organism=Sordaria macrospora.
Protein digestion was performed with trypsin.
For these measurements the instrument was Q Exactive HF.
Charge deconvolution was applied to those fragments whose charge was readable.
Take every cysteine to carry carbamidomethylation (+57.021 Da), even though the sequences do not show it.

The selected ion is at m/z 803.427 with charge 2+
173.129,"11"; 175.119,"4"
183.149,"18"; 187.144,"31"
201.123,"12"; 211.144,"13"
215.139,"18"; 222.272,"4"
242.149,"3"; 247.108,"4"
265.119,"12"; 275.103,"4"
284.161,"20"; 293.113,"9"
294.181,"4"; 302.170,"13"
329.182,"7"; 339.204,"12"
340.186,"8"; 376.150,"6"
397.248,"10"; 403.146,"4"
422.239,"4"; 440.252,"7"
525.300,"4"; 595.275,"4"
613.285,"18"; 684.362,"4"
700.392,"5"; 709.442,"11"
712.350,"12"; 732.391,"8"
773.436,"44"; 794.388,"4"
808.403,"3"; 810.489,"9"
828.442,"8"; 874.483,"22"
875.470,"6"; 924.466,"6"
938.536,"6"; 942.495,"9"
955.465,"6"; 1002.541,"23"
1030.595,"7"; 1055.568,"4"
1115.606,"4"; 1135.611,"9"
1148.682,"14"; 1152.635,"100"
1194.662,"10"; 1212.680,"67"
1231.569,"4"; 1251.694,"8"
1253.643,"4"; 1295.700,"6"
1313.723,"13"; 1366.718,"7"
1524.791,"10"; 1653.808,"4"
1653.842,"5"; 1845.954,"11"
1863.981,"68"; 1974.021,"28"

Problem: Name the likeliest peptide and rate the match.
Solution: EYTPLQTPQLM[Oxidation]LR
How sure: probable, 90%

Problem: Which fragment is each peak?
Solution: 175.119: y1, 773.436: y6, 874.483: y7, 1002.541: y8, 1212.680: y10, 1313.723: y11, 293.113: b2, 810.489: y7-CH4SO, 1148.682: y10-CH4SO, 1194.662: y10-H2O, 275.103: b2-H2O, 376.150: b3-H2O, 265.119: a2, 339.204: int. PLQ, 440.252: int. TPLQ

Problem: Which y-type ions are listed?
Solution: y1, y6, y7, y8, y10 and y11.

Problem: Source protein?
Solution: serine--tRNA ligase (SMACR_07013, A0A8S8ZA81), residues 207 to 219.

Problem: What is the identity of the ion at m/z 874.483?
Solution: The signal at m/z 874.483 is annotated y7: the last 7 residues (TPQLMLR), charge 1+.